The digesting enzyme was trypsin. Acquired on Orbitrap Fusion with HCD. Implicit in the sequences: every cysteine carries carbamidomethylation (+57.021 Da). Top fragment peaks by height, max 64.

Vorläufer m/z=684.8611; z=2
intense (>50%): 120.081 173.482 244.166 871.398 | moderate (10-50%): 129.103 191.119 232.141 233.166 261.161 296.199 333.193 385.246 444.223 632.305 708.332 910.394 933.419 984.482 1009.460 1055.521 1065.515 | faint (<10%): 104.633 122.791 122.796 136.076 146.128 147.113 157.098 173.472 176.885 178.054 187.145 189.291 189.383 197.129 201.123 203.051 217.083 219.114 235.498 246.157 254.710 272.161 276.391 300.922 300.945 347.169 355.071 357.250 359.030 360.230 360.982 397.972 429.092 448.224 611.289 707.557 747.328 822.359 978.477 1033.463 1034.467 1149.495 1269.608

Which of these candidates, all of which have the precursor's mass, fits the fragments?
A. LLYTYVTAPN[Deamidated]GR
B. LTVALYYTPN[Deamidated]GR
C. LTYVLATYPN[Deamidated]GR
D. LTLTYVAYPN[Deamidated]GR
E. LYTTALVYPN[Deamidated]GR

(B)
The counts of b and y ions that match are 3 for A, 8 for B, 4 for C, 3 for D and 3 for E.

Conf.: 99%
Matched peaks:
immonium Y 136.08
a2+ 187.15
b2-H2O+ 197.13
y2+ 232.14
internal TVA 272.16
b3-H2O+ 296.20
y3+ 347.17
a4+ 357.25
b4+ 385.25
y4+ 444.22
y6+ 708.33
y7+ 871.40
y8+ 984.48
y9+ 1055.52